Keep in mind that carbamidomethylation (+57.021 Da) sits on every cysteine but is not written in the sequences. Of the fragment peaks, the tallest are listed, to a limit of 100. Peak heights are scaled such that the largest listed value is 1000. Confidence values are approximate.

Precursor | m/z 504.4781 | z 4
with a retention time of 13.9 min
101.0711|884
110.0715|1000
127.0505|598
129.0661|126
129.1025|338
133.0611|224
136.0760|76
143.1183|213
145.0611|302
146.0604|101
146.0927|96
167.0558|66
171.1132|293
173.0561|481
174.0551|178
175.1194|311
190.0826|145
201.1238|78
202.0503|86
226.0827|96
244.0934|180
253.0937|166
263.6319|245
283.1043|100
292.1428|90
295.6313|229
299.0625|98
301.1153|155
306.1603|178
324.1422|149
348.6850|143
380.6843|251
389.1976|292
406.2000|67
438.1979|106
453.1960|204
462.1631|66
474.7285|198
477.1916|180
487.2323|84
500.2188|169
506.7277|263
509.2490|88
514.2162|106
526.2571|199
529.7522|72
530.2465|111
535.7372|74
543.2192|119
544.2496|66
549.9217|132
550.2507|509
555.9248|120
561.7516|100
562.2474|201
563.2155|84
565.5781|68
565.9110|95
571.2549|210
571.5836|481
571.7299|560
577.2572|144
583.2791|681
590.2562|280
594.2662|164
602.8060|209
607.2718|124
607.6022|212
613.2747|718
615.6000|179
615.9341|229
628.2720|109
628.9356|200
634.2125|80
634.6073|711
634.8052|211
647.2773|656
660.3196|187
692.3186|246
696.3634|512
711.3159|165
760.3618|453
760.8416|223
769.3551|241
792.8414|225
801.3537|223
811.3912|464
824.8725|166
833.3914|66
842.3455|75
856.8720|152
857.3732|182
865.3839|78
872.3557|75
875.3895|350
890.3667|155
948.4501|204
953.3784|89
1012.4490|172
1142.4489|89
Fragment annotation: 175.1194 -> y_1 +R | 306.1603 -> y_2 +M | 453.1960 -> y_3 +M[Oxidation] | 590.2562 -> y_4 +H | 295.6313 -> y_4++ | 647.2773 -> y_5 +G | 324.1422 -> y_5++ | 760.3618 -> y_6 +L | 380.6843 -> y_6++ | 1012.4490 -> y_8 +HD | 506.7277 -> y_8++ | 634.8052 -> y_10++ +KQ | 692.3186 -> y_11++ +D | 801.3537 -> y_12++ +W[Dioxidation] | 865.3839 -> y_13++ +Q | 577.2572 -> y_13+++ | 615.6000 -> y_14+++ +D | 634.6073 -> y_15+++ +G | 171.1132 -> b_2 +IG | 875.3895 -> b_7 | 438.1979 -> b_7++ | 628.2720 -> b_10++ +QHD | 389.1976 -> y_3-CH4SO | 526.2571 -> y_4-CH4SO | 263.6319 -> y_4-CH4SO++ | 583.2791 -> y_5-CH4SO | 292.1428 -> y_5-CH4SO++ | 696.3634 -> y_6-CH4SO | 348.6850 -> y_6-CH4SO++ | 811.3912 -> y_7-CH4SO | 948.4501 -> y_8-CH4SO | 474.7285 -> y_8-CH4SO++ | 602.8060 -> y_10-CH4SO++ | 660.3196 -> y_11-CH4SO++ | 769.3551 -> y_12-CH4SO++ | 792.8414 -> y_12-NH3++ | 856.8720 -> y_13-NH3++ | 857.3732 -> b_7-H2O | 561.7516 -> b_9-H2O++ | 562.2474 -> b_9-NH3++ | 143.1183 -> a_2 | 500.2188 -> p-NH3++++ | 301.1153 -> int(GDQ) | 462.1631 -> int(DQW[Dioxidation]) | 509.2490 -> int(DKQH) | 101.0711 -> immonium Q | 110.0715 -> immonium H | 615.9341 -> y_14+++ isotope
Assignment: IGDQW[Dioxidation]DKQHDLGHM[Oxidation]MR
Certainty: 80%
Not ruled out: IGDQW[Dioxidation]DKQHDLGHMM[Oxidation]R - 10%
Protein: Fibronectin (Fn1, P11276)
Measured neutral mass: 2013.883 Da

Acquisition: Material from Mus musculus was analysed. The digest was prepared with trypsin. The peptide ions were fragmented by HCD.